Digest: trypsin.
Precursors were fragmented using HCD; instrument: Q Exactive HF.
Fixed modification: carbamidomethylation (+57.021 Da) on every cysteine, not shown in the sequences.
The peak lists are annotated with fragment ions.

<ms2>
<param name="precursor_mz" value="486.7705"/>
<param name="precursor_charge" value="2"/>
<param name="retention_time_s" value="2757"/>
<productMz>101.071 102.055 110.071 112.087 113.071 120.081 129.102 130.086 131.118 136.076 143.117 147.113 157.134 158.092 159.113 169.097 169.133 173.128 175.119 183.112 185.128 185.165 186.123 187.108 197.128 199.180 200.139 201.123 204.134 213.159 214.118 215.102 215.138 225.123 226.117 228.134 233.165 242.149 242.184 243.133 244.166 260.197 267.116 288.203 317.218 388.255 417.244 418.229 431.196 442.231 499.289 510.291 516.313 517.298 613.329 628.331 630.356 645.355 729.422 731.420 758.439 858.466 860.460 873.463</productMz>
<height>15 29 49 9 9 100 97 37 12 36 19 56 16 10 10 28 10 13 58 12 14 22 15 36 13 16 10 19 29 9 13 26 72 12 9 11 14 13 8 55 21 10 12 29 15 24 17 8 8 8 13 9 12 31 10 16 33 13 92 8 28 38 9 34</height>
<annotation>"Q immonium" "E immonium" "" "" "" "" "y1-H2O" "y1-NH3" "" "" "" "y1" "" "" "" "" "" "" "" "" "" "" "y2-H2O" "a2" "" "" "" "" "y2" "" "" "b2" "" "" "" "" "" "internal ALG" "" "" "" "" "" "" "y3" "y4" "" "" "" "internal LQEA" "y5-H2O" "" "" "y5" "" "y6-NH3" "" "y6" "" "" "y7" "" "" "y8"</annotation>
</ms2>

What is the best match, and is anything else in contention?
1. VDLQEALGK [99%]
Looks chimeric with: IEVNVELR (2+, m/z 486.28): 175.119 (y1) | 243.133 (b2) | 288.203 (y2) | 417.244 (y3) | 516.313 (y4) | 630.356 (y5) | 729.422 (y6) | 858.466 (y7)